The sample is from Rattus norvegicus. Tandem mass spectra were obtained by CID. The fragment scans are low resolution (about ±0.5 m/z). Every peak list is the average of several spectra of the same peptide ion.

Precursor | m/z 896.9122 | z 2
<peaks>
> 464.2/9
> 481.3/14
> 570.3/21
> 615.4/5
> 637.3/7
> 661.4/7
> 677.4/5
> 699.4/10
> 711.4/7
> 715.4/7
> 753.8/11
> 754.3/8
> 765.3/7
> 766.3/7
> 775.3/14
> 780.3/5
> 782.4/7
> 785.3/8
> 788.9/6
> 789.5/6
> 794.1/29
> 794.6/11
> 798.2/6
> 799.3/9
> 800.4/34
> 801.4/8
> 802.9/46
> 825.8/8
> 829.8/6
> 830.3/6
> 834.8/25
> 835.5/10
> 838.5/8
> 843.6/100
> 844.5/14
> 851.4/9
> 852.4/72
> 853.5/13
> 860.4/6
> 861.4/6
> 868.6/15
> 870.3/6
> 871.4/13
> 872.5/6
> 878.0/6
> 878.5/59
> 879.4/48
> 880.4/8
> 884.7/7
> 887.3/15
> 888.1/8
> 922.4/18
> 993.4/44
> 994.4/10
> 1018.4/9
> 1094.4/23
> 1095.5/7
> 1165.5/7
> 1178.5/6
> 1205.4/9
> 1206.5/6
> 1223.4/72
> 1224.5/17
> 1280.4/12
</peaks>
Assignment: AADKDNC[Carbamidomethyl]FATEGPNLVA
Estimated probability: 0.99
Also possible: none in contention
Mods: carbamidomethylation on C7; Explained intensity: 47%; Backbone bonds with an ion: 10 of 16
Explained peaks: 570.3 y6, 699.4 y7, 800.4 y8, 871.4 y9, 1018.4 y10, 1178.5 y11, 825.8 y15++, 861.4 y16++, 615.4 b6, 775.3 b7, 922.4 b8, 993.4 b9, 1094.4 b10, 1223.4 b11, 1280.4 b12, 802.9 b15++, 782.4 y8-H2O, 1205.4 b11-H2O, 852.4 b16++ or y16-H2O++, 801.4 y8 iso1, 872.5 y9 iso1, 994.4 b9 iso1, 1095.5 b10 iso1, 1224.5 b11 iso1